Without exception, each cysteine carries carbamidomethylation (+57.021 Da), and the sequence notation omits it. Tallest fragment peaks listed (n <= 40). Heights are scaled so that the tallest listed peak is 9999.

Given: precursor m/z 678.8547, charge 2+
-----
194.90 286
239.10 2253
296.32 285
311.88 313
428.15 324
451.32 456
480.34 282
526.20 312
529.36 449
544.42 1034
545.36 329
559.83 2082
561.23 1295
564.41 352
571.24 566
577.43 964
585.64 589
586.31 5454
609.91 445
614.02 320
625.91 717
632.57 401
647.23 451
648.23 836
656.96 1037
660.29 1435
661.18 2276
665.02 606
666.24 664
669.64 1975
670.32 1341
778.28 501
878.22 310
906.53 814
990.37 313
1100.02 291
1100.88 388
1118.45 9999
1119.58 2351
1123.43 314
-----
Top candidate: THPDKITGCLSK, probability 99%
Elemental formula: C57H97N17O19S; Share of listed intensity explained: 52%; Cleavages seen: 5 of 11; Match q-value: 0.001; Protein: Dedicator of cytokinesis protein 4 (DOCK4, Q8N1I0); Protein's organism: Homo sapiens
Matched peaks: 1118.45 [y10] | 1119.58 [y10+i] | 239.10 [b2] | 559.83 [y10²⁺] | 669.64 [p-H2O²⁺] | 561.23 [b5-H2O] | 648.23 [y6-NH3] | 906.53 [y8] | 778.28 [y7] | 451.32 [b4] | 647.23 [y6-H2O] | 564.41 [y5] | 1123.43 [b10]

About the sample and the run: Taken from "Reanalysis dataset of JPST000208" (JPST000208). Sample origin: Homo sapiens. Recorded for this sample: material: cultured cells; health: colorectal cancer; mixed cell lines: SW480 (non-metastatic) and SW620 (metastatic). Proteolytic enzyme: trypsin. The mass spectrometer used for acquisition was LTQ Orbitrap Velos. The fragment scans are low resolution (about ±0.5 m/z).